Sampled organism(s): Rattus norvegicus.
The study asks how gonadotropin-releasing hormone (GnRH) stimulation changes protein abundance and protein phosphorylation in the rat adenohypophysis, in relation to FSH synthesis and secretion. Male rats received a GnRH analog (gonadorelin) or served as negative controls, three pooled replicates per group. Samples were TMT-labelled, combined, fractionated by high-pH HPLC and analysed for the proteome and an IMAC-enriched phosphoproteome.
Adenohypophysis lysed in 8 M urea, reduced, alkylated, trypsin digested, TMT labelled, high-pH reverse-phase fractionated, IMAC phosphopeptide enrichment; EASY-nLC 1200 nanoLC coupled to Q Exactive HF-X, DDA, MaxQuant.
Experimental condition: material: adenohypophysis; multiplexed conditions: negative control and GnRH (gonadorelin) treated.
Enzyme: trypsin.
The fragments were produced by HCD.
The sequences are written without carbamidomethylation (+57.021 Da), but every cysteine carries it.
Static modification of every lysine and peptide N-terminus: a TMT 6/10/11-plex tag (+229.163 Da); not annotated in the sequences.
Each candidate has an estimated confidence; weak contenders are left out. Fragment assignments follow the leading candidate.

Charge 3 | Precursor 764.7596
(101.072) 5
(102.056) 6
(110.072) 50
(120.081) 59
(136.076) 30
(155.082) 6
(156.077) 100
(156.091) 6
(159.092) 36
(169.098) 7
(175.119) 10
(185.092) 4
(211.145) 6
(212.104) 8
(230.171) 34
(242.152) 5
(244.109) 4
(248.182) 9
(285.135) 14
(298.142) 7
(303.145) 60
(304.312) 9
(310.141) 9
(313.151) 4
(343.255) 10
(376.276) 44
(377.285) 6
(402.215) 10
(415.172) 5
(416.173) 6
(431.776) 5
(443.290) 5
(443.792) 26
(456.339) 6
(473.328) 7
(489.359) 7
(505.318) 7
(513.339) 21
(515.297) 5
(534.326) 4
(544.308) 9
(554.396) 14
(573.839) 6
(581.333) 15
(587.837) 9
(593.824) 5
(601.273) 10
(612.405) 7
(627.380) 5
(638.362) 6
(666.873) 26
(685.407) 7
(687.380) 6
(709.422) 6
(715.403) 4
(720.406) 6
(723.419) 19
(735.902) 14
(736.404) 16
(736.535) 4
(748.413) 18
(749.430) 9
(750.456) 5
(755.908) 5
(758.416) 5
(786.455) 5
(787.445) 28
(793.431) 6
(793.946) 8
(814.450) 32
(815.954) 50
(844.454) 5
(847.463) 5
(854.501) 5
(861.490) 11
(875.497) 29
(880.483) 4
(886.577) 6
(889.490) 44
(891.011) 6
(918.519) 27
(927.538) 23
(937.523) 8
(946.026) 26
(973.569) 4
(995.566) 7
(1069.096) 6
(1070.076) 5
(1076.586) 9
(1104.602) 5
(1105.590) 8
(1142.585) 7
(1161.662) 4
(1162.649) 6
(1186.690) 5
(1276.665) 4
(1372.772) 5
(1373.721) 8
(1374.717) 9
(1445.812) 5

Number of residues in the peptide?
Number of residues: 16.

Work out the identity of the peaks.
156.077 -> y1 +H, 303.145 -> y2 +F, 402.215 -> y3 +V, 515.297 -> y4 +L, 886.577 -> b4, 443.792 -> b4++, 587.837 -> b6++ +QC, 638.362 -> b7++ +T, 666.873 -> b8++ +G, 1445.812 -> b9 +L, 723.419 -> b9++, 787.445 -> b10++ +Q, 815.954 -> b11++ +G, 889.490 -> b12++ +F, 946.026 -> b13++ +L, 995.566 -> b14++ +V, 1069.096 -> b15++ +F, 285.135 -> y2-H2O, 880.483 -> b12-H2O++, 937.523 -> b13-NH3++, 242.152 -> internal-LQ, 101.072 -> Q immonium, 110.072 -> H immonium, 120.081 -> F immonium, 230.171 -> whole tag

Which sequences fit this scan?
KLADQCTGLQGFLVFH
Assignment confidence: 99%

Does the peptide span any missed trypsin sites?
1, on the C-terminal side of K1.

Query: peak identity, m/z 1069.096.
The peak at m/z 1069.096 is b15++: the first 15 residues (KLADQCTGLQGFLVF), charge 2+.

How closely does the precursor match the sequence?
That is an error of +2.9 ppm, since the calculated m/z is 764.7573.